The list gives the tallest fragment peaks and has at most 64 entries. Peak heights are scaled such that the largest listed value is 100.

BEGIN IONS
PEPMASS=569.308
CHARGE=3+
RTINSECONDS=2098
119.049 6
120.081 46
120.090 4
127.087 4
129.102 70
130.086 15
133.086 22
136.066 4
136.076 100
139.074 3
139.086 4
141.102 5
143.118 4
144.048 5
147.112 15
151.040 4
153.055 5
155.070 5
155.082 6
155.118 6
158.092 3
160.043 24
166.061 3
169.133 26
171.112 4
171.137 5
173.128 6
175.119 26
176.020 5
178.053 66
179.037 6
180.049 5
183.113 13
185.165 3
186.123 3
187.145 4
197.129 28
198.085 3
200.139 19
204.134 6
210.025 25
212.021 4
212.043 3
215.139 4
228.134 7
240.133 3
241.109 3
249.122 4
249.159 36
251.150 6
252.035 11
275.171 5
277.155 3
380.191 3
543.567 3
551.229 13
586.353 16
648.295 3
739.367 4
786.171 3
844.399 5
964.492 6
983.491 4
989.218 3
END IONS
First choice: IYPVIHEMHPTLAGK (confidence 0.90)
Formula: C79H124N20O20S
Theoretical neutral mass: 1704.9021 Da
Intensity explained: 36%
Backbone bonds with an ion: 6 of 14
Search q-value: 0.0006
Observed mass: 1704.902 Da
Residues the ladder does not order: I1-Y2, P3-I5, H6-M8, H9-L12
Explained peaks:
  147.11 y1
  204.13 y2
  275.17 y3
  277.16 b2
  586.35 b5
  983.49 b8
  129.10 y1-H2O
  130.09 y1-NH3
  186.12 y2-H2O
  249.16 a2
  380.19 internal-IHE
  136.08 Imm-Y

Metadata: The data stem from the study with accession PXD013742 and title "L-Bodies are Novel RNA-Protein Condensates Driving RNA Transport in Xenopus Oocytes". The sample is from Xenopus laevis. The sample: material: oocyte lysate, cross-linked, size-exclusion void-volume fractions; time: stage II oocyte. The digesting enzyme was trypsin. Run on Q Exactive.